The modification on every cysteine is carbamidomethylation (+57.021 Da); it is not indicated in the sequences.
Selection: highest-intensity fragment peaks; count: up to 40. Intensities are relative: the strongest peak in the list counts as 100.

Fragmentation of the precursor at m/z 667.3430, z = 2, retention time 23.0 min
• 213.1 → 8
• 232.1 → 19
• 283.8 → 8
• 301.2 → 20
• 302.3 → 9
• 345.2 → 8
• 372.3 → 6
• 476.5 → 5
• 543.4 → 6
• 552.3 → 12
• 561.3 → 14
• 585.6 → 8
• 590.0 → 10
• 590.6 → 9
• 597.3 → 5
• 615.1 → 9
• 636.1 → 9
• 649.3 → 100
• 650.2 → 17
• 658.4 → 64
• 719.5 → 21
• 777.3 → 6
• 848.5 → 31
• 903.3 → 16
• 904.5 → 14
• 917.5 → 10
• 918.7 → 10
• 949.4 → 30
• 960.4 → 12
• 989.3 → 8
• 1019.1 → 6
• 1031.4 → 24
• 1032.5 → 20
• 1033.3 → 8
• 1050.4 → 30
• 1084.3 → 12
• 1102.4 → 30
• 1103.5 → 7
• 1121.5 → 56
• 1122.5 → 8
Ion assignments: 658.4 -> precursor-H2O++, 1121.5 -> y10+, 848.5 -> y7+, 1102.4 -> b10+, 949.4 -> y8+, 1050.4 -> y9+, 719.5 -> y6+, 232.1 -> y2+, 561.3 -> y10++, 552.3 -> y10-H2O++, 615.1 -> b6+, 345.2 -> y3+, 213.1 -> b2+, 989.3 -> b9+, 1122.5 -> y10+ isotope, 476.5 -> y4+, 597.3 -> b6-H2O+
Interpretation: VIATTEENMIGR
Confidence: 99%
Alternative assignments: none
Mods: none
Monoisotopic mass: 1332.6708 Da
Mass error: +0.5 ppm
Backbone bonds with an ion: 8 of 11
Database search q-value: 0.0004
From protein: Carbohydrate diacid regulator (cdaR, A0A136WBU8)
Location: 31-42
Organism: Anaerotignum neopropionicum
Precursor neutral mass: 1332.671 Da

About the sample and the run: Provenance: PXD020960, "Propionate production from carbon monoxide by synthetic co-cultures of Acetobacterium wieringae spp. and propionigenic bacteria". Organisms in this study: Acetobacterium wieringae and Anaerotignum neopropionicum DSM 3847. Protease used: trypsin. Setup: LTQ Orbitrap, CID. Fragments were measured at unit resolution, so match them within 0.5 m/z.